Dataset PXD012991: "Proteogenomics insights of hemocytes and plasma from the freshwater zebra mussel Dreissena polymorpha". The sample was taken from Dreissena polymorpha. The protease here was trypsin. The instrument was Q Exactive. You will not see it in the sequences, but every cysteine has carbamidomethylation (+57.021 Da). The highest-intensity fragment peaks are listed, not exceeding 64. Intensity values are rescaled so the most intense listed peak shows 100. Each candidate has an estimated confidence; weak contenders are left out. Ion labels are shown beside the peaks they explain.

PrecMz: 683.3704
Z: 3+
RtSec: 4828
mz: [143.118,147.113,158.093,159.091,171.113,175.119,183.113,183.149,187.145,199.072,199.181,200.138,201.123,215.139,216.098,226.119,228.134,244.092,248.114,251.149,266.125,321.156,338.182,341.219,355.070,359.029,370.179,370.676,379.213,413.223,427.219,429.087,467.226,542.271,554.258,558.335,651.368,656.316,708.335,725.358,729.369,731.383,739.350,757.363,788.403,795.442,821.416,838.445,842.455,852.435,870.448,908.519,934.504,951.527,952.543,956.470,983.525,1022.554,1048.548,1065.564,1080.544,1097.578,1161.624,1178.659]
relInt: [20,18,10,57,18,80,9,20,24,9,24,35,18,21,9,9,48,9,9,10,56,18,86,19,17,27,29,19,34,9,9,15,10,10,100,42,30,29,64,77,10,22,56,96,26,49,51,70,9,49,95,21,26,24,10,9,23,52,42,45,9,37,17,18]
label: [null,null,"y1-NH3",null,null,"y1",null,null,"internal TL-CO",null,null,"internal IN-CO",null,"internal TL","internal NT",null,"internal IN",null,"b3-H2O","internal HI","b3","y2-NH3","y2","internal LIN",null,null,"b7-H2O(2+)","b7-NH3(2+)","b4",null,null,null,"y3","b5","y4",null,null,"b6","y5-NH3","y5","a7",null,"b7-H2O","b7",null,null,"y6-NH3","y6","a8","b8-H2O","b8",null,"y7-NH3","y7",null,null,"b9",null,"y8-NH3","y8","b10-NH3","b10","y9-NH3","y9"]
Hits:
1. GAHIYNTLINLIK(carb)SEYR (confidence 0.90)
Modifications: carbamylation on K13; Precursor mass error: +2.1 ppm; Matched intensity: 73%; Bond coverage: 14 of 16; Source protein: threonine--tRNA ligase (DPMN_048285, A0A9D4DAY6); Protein positions: 323-339; Neutral mass: 2047.089 Da; Residues the ladder does not order: G1-H3